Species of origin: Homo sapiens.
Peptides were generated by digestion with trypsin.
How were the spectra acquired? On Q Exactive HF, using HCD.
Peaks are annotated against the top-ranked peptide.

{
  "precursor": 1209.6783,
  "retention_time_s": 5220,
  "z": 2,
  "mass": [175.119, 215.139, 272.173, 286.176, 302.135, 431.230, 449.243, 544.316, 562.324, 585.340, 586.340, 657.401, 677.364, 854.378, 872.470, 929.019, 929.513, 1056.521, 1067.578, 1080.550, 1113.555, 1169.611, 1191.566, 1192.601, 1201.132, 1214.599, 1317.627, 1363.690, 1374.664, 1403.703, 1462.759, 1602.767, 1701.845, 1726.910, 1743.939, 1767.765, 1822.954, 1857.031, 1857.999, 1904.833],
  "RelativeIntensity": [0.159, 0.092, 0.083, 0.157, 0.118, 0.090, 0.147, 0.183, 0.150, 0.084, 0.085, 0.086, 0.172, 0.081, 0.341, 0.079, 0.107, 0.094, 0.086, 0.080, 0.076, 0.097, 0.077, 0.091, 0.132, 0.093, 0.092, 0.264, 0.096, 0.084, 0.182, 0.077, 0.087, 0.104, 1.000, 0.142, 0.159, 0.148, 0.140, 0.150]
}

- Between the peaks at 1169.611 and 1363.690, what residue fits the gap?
  Observed difference: 194.079. Matching residue: histidine (H) with carbamidomethylation. Residue mass: 194.080.

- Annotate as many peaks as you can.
  175.119 is y1, 215.139 is b2, 286.176 is b3, 431.230 is b4-H2O, 449.243 is b4, 544.316 is b5-H2O, 562.324 is b5, 657.401 is b6-H2O, 677.364 is y5, 872.470 is y14++, 929.019 is y15++, 929.513 is y15++ M+1, 1056.521 is y8, 1169.611 is y9, 1363.690 is y10, 1462.759 is y11, 1726.910 is y14-NH3, 1743.939 is y14, 1857.031 is y15

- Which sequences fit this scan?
  TLAYLLPAIVH(+57.02)INHQPYLER
P(correct): 90%

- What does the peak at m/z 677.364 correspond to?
  m/z 677.364 is y5: the last 5 residues (PYLER), charge 1+.

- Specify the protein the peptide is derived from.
  Probable ATP-dependent RNA helicase DDX17 (DDX17, Q92841), residues 222 to 241.